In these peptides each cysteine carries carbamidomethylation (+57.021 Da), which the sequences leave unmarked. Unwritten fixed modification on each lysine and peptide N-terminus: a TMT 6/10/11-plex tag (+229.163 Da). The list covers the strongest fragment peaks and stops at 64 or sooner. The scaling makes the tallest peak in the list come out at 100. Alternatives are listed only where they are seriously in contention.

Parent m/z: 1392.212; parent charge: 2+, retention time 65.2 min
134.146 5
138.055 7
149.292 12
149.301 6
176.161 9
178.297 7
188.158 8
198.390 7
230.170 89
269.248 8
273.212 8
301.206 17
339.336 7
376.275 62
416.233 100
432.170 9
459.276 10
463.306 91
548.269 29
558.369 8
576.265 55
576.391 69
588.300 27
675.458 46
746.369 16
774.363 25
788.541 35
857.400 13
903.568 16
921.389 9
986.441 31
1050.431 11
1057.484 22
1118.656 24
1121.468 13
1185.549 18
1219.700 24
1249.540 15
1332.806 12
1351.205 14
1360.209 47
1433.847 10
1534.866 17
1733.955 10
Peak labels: y1 +K (376.275); y2 +S (463.306); y3 +I (576.391); y4 +V (675.458); y5 +I (788.541); y6 +D (903.568); y8 +TN (1118.656); y9 +T (1219.700); y10 +L (1332.806); y11 +T (1433.847); y12 +T (1534.866); y14 +AQ (1733.955); b1 +A (301.206); b2 +D (416.233); b3 +C (576.265); b5 +PT (774.363); b6 +M[+15.9949] (921.389); b7 +E (1050.431); b8 +A (1121.468); b9 +Q (1249.540); b6-CH4SO (857.400); b7-CH4SO (986.441); b8-CH4SO (1057.484); a1 (273.212); a3 (548.269); a5 (746.369); parent-CH4SO^2+ (1360.209); TTND internal (432.170); whole tag (230.170)
Hits: {"ADCPTM[+15.9949]EAQTTLTTNDIVISK": "high, 99%"}
PTMs: oxidation on M6 | Elemental formula: C111[13C]8H201N27[15N]2O42S2 | Share of listed intensity explained: 86% | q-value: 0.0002 | Stretches of unproven order: P4-T5, T14-N15

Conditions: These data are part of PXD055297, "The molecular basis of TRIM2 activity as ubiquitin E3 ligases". The study covers Homo sapiens and Mus musculus. The sample: method: TMT isobaric labelling, high pH reversed-phase fractionation, nanoLC-MS/MS DDA; fraction: fraction 10. Protein cleavage by trypsin. The technique used to fragment the peptides was HCD.